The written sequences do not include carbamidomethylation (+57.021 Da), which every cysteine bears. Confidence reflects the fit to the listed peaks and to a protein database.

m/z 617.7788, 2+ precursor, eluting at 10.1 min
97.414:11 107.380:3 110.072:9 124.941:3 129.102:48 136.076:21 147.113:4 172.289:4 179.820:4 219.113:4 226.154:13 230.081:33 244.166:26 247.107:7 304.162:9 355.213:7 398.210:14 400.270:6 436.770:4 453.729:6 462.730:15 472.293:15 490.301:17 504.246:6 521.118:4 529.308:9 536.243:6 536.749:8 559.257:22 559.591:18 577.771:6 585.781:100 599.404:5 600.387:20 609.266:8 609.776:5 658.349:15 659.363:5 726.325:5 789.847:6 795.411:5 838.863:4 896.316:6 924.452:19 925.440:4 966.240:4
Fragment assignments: 147.113 [y1], 244.166 [y2], 400.270 [y3], 529.308 [y4], 658.349 [y5], 795.411 [y6], 398.210 [y6^2], 924.452 [y7], 462.730 [y7^2], 536.243 [y8^2], 129.102 [y1-H2O], 226.154 [y2-H2O], 453.729 [y7-H2O^2], 504.246 [y8-CH4SO^2], 247.107 [b2-CH4SO], 585.781 [precursor-CH4SO^2], 609.266 [precursor-NH3^2], 110.072 [H immonium], 136.076 [Y immonium], 536.749 [y8^2 iso1]
Best candidate: YM(+15.99)EHEERPK (99%)
Modified residues: oxidation on M2
Chemical formula: C52H79N15O18S
Calculated monoisotopic mass: 1233.5448 Da
Precursor mass error: -1.4 ppm
Organism: Homo sapiens
Residues the ladder does not order: none

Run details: The specimen is from Homo sapiens. Experimental condition: strain: UT-7; material: cultured cells; fraction: SCX fraction 4; method: Q Exactive, label-free. Protease for the digest: trypsin. Peptides were fragmented with HCD.